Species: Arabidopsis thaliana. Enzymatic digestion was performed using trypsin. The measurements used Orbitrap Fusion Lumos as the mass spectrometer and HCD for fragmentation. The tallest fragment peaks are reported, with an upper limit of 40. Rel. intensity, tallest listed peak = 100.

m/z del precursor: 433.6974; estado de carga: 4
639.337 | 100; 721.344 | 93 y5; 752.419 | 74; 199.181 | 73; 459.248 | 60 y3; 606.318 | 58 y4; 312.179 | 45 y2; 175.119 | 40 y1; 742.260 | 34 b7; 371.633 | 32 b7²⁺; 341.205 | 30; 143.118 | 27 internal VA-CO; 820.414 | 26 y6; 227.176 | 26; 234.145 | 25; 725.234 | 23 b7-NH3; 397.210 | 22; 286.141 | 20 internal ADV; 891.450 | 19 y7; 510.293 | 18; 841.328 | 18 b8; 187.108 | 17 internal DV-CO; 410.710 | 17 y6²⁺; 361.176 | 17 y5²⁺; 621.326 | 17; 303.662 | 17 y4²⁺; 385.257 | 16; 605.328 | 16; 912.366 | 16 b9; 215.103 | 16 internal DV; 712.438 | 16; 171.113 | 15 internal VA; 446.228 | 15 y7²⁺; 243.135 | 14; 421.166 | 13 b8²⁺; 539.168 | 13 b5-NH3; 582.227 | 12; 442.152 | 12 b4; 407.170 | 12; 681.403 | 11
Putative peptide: C[Carbamidomethyl]SGHNADVAVDFFHR (0.99)
Modifications: carbamidomethylation on C1
Molecular formula: C74H106N24O23S
Monoisotopic mass: 1730.7583 Da
Explained intensity: 58%
Bond coverage: 9 of 14
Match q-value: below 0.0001
Measured neutral mass: 1730.760 Da
Order taken from the database: C1-H4, N5-D7